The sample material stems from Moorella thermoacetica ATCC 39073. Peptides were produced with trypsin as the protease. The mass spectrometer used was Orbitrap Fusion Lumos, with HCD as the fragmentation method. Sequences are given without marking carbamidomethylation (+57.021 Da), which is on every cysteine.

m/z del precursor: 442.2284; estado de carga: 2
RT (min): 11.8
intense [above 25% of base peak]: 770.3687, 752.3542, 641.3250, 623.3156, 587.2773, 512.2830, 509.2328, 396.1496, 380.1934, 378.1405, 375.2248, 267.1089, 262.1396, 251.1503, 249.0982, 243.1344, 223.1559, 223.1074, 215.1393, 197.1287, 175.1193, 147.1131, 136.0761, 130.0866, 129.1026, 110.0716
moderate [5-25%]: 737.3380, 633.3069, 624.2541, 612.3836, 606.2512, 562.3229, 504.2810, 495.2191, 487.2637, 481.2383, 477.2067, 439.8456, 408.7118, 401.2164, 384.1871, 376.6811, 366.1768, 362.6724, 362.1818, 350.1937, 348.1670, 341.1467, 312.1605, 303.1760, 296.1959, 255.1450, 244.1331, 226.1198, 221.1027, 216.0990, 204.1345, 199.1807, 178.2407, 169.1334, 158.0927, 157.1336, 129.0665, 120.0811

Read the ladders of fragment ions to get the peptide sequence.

Precursor neutral mass is 882.442 Da (m/z 442.2284, charge state 2+).

The y ladder begins at 19.018 (water plus a proton) and is read from the C-terminus:
y1 147.1131: +128.0953 = K
y2 262.1396: +115.0265 = D
y3 375.2248: +113.0852 = L/I
y4 512.2830: +137.0582 = H
y5 641.3250: +129.0420 = E
y6 770.3687: +129.0437 = E
The last y ion falls 113.08 short of MH+, which corresponds to L/I

b series (read from the N-terminus; start 1.007, a proton):
b2 243.1344: +242.1271 = a gap (could be E + L/I, or K + N, in either order)
b4 509.2328: +266.0984 = a gap (could be E + H, in either order)
Gap between the last b ion and the whole peptide (MH+, less water): 356.21 = a gap, not read here

It matches LEEHLDK, which is 882.445 Da by calculation. Note that the steps do not separate L from I.

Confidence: 0.99
Matched peaks:
110.07 H immonium
129.10 y1-H2O
130.09 y1-NH3
147.11 y1
215.14 a2
223.16 internal HL-CO
243.13 b2
249.10 internal EH-H2O
251.15 internal HL
262.14 y2
267.11 internal EH
312.16 y5-H2O^2+
362.18 internal EHL-H2O
366.18 internal HLD
375.22 y3
376.68 y6-H2O^2+
378.14 internal EEH-H2O
380.19 internal EHL
396.15 internal EEH
481.24 a4
495.22 internal EHLD
509.23 b4
512.28 y4
623.32 y5-H2O
641.33 y5
752.35 y6-H2O
770.37 y6